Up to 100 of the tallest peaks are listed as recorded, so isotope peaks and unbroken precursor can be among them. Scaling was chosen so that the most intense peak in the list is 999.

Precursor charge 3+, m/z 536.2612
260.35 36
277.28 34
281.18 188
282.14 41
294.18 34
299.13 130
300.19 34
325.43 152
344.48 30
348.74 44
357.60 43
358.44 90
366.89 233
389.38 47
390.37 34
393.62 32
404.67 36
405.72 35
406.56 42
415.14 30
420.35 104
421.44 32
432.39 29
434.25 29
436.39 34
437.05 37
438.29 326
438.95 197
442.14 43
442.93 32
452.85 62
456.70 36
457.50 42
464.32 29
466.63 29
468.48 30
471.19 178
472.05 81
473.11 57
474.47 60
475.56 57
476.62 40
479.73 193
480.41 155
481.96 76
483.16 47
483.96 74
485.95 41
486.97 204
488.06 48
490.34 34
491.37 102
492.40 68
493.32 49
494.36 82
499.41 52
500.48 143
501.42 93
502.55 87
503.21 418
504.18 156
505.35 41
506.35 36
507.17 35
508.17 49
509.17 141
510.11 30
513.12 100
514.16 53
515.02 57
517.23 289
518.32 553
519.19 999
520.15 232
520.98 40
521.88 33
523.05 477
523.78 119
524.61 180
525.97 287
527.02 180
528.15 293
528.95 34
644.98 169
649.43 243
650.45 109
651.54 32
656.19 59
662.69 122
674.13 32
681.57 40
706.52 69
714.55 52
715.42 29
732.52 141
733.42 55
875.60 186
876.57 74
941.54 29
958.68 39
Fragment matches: {"649.43": "y6", "325.43": "y6²⁺", "875.60": "y8", "438.29": "y8²⁺", "732.52": "b6", "366.89": "b6²⁺", "479.73": "b8²⁺", "519.19": "b9-H2O²⁺", "650.45": "y6 M+1", "733.42": "b6 M+1", "876.57": "y8 M+1"}
Ranked matches: {"TRVC[Propionamide]NSPEPQYGGK": "25%"}
Precursor neutral mass: 1605.762 Da

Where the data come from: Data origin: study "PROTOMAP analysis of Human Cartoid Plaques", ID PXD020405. Source species: Homo sapiens. The sample: material: carotid atherosclerotic plaque tissue; clinical group: carotid atherosclerosis; method: SDS-PAGE in-gel tryptic digest, label-free LC-MS/MS; fraction: gel band 2. Enzymatic digestion was performed using trypsin. Fragmentation was carried out by CID. Fragments were measured at unit resolution, so match them within 0.5 m/z.